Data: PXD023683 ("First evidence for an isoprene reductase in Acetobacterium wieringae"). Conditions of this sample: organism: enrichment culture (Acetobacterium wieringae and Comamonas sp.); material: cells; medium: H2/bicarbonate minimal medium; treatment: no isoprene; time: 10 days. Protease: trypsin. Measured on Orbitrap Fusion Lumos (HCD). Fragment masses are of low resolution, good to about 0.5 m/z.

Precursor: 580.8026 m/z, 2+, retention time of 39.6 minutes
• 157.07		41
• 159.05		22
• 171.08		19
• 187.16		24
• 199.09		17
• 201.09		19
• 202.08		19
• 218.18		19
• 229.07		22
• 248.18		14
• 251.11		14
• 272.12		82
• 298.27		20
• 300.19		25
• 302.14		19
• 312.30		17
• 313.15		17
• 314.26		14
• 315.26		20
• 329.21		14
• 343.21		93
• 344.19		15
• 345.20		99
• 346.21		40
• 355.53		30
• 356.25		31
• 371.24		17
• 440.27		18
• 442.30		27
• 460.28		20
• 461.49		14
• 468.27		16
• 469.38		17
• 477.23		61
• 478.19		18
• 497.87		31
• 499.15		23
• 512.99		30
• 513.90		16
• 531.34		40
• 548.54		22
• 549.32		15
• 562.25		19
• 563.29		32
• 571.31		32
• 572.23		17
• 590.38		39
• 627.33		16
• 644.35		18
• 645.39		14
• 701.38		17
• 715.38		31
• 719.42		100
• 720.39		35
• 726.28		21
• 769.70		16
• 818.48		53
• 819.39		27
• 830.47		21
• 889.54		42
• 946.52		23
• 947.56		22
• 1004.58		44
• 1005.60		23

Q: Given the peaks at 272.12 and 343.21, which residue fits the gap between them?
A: The step is 71.09; alanine (A) has residue mass 71.04 and matches it.

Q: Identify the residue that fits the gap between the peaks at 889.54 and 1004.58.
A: Gap of 115.04 observed, consistent with residue mass 115.03 for aspartate (D).

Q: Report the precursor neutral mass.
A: In daltons, 1159.591, from (m/z − 1.00728) × 2.

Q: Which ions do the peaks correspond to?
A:
y2+	218.18
y4+	477.23
y5+	590.38
y6+	719.42
y7+	818.48
y8+	889.54
y9+	1004.58
b1+	157.07
b2+	272.12
b3+	343.21
b4+	442.30
b5+	571.31
y3-NH3+	329.21
y4-NH3+	460.28
y6-H2O+	701.38
a3+	315.26
y4+ isotope	478.19
y6+ isotope	720.39
y7+ isotope	819.39
y9+ isotope	1005.60

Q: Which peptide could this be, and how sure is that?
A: [Carbamyl]-LDAVELMQAK - fairly confident

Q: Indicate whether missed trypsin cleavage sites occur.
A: It has none.